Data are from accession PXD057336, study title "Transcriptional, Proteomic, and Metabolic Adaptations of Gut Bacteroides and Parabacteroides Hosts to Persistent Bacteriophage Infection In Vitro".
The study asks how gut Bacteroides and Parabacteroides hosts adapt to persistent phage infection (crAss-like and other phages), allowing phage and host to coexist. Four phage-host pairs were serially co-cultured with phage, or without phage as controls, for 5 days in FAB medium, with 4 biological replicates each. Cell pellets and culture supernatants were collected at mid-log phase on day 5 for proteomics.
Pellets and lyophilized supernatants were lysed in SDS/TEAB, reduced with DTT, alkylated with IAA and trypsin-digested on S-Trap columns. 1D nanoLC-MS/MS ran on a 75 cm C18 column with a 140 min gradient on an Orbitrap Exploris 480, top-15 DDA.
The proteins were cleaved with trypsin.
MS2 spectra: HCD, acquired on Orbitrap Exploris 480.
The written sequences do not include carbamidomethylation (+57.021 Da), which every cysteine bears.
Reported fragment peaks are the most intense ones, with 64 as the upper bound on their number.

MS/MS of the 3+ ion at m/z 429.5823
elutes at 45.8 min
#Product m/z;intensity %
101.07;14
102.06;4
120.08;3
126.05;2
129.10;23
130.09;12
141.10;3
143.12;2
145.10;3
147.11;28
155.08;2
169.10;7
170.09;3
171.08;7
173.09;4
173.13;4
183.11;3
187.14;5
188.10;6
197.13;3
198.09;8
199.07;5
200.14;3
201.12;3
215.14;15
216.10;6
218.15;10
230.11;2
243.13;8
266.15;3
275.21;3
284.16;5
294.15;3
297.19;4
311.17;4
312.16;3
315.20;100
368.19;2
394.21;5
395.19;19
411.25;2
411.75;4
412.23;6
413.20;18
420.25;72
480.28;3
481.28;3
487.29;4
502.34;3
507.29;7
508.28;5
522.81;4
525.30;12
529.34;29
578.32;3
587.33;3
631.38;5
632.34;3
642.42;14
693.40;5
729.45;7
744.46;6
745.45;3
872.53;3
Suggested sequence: LEATQLENIKK
Confidence: very strong
Mods: none
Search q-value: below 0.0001
Precursor neutral mass: 1285.725 Da
Order taken from the database: N8-I9
Peaks accounted for: y1 at 147.11, y1-H2O at 129.10, a2 at 215.14, imm Q at 101.07, y1-NH3 at 130.09, b2 at 243.13, y6 at 744.46, y5 at 631.38, imm E at 102.06, y8^2 at 487.29, y9^2 at 522.81, y7 at 872.53, y2 at 275.21, y4 at 502.34, y10^2 at 587.33, y10-H2O^2 at 578.32
Further peaks fit a co-eluting peptide: QSITIPAK (2+), giving b2 at 216.10, y2 at 218.15, y3 at 315.20, y5 at 529.34, y6 at 642.42, y7 at 729.45